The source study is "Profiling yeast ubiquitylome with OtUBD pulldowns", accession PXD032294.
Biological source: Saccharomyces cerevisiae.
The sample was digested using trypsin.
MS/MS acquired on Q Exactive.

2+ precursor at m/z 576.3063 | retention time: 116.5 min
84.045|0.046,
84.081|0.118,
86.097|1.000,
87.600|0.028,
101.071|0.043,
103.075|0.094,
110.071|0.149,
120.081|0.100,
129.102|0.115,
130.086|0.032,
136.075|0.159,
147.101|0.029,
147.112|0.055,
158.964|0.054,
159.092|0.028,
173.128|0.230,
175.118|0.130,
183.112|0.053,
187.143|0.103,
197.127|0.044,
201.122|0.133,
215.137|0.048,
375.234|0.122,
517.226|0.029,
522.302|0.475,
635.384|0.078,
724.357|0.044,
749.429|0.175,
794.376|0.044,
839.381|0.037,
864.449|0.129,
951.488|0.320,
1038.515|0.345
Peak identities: {"y1+": 175.12, "y3+": 375.23, "y4+": 522.30, "y5+": 635.38, "y6+": 749.43, "y7+": 864.45, "y8+": 951.49, "y9+": 1038.52, "b2+": 201.12, "b5+": 517.23, "b2-H2O+": 183.11, "a2+": 173.13, "L/I immonium": 86.10, "F immonium": 120.08}
Peptide matches: {"LSSDNIFSLR": "almost certain, 99%"}
Modifications: none; Elemental formula: C50H82N14O17; Precursor error: -0.2 ppm; Bonds covered: 8 of 9; Protein: Serine/threonine-protein kinase GIN4 (GIN4, Q12263); Residues: 1085-1094; Organism: Saccharomyces cerevisiae; Observed mass: 1150.598 Da; Order not fixed by the main ion series: S8-L9